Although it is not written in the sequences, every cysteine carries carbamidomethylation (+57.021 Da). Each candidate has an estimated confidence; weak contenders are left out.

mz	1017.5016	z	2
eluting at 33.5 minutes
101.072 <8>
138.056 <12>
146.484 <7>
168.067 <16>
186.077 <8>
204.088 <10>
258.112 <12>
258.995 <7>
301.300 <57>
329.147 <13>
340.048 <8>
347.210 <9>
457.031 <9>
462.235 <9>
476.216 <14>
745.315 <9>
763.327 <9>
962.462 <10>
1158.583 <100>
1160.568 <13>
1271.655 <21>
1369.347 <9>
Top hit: AFQEASELPVSGQLDDATR, probability 90%
Calculated mass: 2032.9702 Da
Protein: Matrix metalloproteinase-19 (MMP19, Q99542)
Location: 59-77
Species: Homo sapiens
Fragment ions: 347.210 [y3]; 462.235 [y4]; 962.462 [y9]; 1158.583 [y11]; 1271.655 [y12]; 476.216 [b4]; 763.327 [b7]; 745.315 [b7-H2O]; 258.112 [QE internal]; 329.147 [QEA internal]; 101.072 [imm Q]

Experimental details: The sample is from Homo sapiens. Sample conditions: material: explant culture medium; clinical group: normal (Collins grade 0-1); treatment: mechanical injury + TNF-alpha/IL-6/sIL-6R; dose: 60% strain impact; 25 ng/mL TNF-alpha + 50 ng/mL IL-6 + 250 ng/mL sIL-6R; time: pooled medium days 3-21; medium: low-glucose phenol red-free DMEM. The proteins were cleaved with trypsin. Spectra were acquired by HCD fragmentation; the instrument was Q Exactive HF-X.